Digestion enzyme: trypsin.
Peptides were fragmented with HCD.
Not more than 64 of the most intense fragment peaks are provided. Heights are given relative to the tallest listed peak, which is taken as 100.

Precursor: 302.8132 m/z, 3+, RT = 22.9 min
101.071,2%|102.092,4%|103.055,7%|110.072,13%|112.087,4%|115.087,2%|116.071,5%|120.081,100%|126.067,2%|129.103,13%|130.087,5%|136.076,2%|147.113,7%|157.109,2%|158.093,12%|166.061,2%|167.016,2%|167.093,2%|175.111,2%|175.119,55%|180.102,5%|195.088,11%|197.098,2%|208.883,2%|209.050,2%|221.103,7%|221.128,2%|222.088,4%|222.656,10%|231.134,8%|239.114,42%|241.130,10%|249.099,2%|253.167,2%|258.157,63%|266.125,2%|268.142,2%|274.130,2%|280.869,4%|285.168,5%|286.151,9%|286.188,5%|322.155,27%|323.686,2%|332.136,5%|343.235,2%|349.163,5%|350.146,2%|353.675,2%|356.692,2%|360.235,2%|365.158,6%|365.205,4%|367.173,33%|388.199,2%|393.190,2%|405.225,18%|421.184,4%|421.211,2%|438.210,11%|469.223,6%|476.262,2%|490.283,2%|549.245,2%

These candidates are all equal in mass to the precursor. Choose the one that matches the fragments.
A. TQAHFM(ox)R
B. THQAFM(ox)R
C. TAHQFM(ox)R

Choose B, THQAFM(ox)R.

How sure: 0.98
Ions assigned: 120.081 immonium F, 258.157 y2-64, 175.119 y1, 239.114 b2, 367.173 b3, 322.155 y2, 405.225 y3-64, 110.072 immonium H, 158.093 y1-17, 438.210 b4, 221.103 b2-18, 469.223 y3, 349.163 b3-18, 421.184 b4-17, 112.087 immonium R-17, 350.146 b3-17, 266.125 internal-HQ, 101.071 immonium Q, 476.262 y4-64, 157.109 y1-18